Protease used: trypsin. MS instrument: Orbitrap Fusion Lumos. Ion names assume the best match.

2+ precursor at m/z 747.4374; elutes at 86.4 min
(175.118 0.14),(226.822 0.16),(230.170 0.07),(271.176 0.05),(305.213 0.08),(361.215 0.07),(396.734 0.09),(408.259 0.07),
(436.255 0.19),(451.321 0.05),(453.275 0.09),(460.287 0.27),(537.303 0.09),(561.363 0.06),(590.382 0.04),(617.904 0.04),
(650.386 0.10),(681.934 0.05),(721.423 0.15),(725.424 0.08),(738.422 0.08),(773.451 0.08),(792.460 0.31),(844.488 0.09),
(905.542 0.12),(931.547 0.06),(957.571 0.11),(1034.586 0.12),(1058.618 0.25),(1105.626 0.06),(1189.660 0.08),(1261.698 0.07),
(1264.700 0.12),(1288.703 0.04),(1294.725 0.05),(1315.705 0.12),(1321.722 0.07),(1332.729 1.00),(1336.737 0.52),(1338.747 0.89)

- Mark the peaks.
  175.12  y1
460.29  y4
773.45  y7
844.49  y8
957.57  y9
1058.62  y10
436.26  b1
537.30  b2
650.39  b3
721.42  b4
792.46  b5
905.54  b6
1034.59  b7
1105.63  b8
271.18  y2-NH3
408.26  a1
305.21  whole tag

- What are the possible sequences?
  (tmtpro)-MTLAALEATLR (0.99)